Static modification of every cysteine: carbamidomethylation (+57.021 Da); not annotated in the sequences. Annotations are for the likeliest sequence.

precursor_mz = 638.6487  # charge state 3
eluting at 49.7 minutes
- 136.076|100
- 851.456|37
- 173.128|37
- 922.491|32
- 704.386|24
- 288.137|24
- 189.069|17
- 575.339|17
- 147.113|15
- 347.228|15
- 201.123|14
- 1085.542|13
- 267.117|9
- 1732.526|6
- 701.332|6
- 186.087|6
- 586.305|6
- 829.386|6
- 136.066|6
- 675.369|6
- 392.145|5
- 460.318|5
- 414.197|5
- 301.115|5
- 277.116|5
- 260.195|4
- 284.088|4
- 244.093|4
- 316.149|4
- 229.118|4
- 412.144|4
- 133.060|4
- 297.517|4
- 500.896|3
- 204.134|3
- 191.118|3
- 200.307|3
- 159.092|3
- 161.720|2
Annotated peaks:
136.076,imm. Y
147.113,y1
173.128,int(LS-CO)
186.087,int(GQ)
189.069,b2
201.123,int(LS)
229.118,int(DL)
244.093,int(QD)
260.195,y2
277.116,int(FE)
288.137,b3
301.115,int(GQD)
316.149,int(DLS)
347.228,y3
392.145,int(FED)
414.197,int(LGQD)
460.318,y4
575.339,y5
586.305,b6
701.332,b7
704.386,y6
829.386,b8
851.456,y7
922.491,y8
1085.542,y9
Peptide call: MGVLGQDQYAFEDLSLK
Conf.: almost certain
Calculated mass: 1912.9241 Da; Precursor error: +0.1 ppm; Backbone bonds with an ion: 13 of 16

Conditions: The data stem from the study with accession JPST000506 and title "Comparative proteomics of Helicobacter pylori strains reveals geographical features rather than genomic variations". Conditions of this sample: organism: Helicobacter pylori. Proteins were proteolysed with trypsin.